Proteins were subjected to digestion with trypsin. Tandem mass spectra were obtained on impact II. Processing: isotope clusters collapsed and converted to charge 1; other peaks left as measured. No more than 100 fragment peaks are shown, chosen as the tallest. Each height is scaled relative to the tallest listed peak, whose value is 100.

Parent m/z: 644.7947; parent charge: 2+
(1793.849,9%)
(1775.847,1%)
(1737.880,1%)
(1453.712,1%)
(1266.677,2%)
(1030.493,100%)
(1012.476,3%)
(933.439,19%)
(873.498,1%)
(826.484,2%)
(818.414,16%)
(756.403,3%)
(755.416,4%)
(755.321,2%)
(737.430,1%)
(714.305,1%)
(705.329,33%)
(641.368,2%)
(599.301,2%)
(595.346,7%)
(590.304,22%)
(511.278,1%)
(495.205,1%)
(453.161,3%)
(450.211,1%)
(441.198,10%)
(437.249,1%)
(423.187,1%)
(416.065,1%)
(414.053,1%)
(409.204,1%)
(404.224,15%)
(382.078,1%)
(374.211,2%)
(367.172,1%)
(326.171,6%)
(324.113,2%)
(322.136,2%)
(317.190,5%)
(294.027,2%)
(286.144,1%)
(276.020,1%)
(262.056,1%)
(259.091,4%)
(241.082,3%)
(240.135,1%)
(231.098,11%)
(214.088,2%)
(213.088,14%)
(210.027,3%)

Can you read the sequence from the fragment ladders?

The precursor is at m/z 644.7947, its charge is 2+, and its neutral mass is 1287.575 Da.

The y ions, taken from the C-terminus, build up from water plus a proton (19.018):
y 317.190: +298.172 = a stretch of undetermined residues
y 404.224: +87.034 = S
y 590.304: +186.080 = W
y 705.329: +115.025 = D
y 818.414: +113.085 = L/I
y 933.439: +115.025 = D
y 1030.493: +97.054 = P
Step from the final y ion to the whole peptide (MH+): 258.09 = tentatively E + E

That gives [258.09]PDLDWS[298.172]; these steps do not settle the rest. Mass does not tell L from I, so L stands for either.

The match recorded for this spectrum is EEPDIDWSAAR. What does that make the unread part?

- EE: calculated 258.085, observed 258.09
- AAR: calculated 298.175, observed 298.172
The peptide's calculated mass is 1287.573 Da.

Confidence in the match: 99%
Marked peaks:
213.09,internal-PD
231.10,a2
241.08,b2-H2O
259.09,b2
317.19,y3
326.17,internal-PDI
404.22,y4
441.20,internal-PDID
453.16,b4-H2O
590.30,y5
705.33,y6
714.31,internal-PDIDWS
818.41,y7
933.44,y8
1012.48,y9-H2O
1030.49,y9